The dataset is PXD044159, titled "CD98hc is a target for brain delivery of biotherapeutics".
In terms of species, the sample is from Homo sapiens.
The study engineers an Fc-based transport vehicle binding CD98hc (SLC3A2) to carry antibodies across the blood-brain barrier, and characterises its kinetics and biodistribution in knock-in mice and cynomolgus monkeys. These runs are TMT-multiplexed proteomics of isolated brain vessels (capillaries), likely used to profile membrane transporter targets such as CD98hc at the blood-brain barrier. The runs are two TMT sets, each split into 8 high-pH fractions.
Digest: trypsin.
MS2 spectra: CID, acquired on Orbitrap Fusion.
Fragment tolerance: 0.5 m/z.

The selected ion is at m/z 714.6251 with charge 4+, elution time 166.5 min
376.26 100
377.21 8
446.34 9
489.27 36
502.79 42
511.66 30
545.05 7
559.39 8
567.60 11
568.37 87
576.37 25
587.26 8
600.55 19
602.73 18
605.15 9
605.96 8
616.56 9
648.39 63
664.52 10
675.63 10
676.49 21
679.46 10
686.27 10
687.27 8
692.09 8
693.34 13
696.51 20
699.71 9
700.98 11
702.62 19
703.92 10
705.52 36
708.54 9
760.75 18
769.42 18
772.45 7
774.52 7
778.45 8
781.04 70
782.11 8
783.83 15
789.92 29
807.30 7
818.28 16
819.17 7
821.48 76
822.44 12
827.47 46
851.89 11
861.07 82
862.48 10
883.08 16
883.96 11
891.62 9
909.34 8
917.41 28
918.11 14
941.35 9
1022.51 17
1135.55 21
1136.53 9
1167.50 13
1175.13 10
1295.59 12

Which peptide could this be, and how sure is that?
  [+229.1629]-ETTFNSLLC[+57.0215]PSGGEVSEELSLK[+229.1629] [firm]

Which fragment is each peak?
{"y1": 376.26, "b8²⁺": 568.37, "y14²⁺": 861.07, "y13²⁺": 781.04, "b9²⁺": 648.39, "y2": 489.27, "y15²⁺": 917.41, "y3": 576.37, "b8": 1135.55, "b7": 1022.51, "b9": 1295.59, "y14-H2O²⁺": 851.89, "b20-H2O²⁺": 1175.13, "b8 isotope": 1136.53, "y1 isotope": 377.21, "b6": 909.34}

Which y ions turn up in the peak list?
y1, y2, y3, y13, y14 and y15.

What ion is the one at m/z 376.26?
The peak at m/z 376.26 belongs to y1, i.e. the last residue (K), charge 1+.

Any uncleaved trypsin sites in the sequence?
No, none.

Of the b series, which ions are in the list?
b6, b7, b8 and b9.